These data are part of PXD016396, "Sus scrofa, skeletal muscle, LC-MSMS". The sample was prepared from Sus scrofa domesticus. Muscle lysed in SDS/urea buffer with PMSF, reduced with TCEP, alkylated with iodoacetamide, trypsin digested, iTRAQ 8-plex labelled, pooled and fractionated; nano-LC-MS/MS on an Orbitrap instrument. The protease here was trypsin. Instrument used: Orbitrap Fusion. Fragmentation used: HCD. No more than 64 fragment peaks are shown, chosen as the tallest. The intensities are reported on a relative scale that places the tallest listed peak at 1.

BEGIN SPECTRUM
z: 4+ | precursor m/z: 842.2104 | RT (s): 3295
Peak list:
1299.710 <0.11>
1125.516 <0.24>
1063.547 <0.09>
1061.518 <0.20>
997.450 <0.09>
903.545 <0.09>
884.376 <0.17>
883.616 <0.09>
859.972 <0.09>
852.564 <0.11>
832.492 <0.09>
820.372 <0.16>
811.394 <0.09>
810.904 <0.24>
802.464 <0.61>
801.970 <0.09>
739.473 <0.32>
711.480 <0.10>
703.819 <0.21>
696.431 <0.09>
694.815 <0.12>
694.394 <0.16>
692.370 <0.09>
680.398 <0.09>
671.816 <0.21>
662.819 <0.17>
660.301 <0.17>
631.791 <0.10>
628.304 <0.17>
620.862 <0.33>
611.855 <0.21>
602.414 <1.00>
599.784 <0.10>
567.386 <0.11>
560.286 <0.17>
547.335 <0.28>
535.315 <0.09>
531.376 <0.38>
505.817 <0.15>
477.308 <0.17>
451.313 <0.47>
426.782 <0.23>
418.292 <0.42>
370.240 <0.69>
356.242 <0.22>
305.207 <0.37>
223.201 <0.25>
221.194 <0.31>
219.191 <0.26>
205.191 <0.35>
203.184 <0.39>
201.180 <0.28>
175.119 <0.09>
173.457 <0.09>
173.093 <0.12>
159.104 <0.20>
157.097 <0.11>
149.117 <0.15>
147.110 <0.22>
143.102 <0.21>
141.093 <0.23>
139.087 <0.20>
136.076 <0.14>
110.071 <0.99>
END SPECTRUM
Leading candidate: (+304.21)-ILAHLTGTEFMQDPDEEHLK(+304.21)K(+304.21) isolated at M+1
Confidence: 0.75
Competing matches: (+304.21)-ILAHLTGTEFMQ(+0.98)DPDEEHLK(+304.21)K(+304.21), probability 0.10
A deamidated peptide is hard to tell from a heavier isotope of the unmodified one.
Neutral mass: 3364.812 Da (M+1 peak)
Ions assigned (top candidate): immonium H (110.071), b4^2 (370.240), b1 (418.292), b5^2 (426.782), y1 (451.313), b6^2 (477.308), b7^2 (505.817), b2 (531.376), y8^3 (535.315), b8-18^2 (547.335), y4^2 (567.386), b3 (602.414), b9-18^2 (611.855), b9^2 (620.862), b10^2 (694.394), y6^2 (696.431), a4 (711.480), b4 (739.473), y8^2 (802.464), b5 (852.564), y9^2 (859.972), y2 (883.616)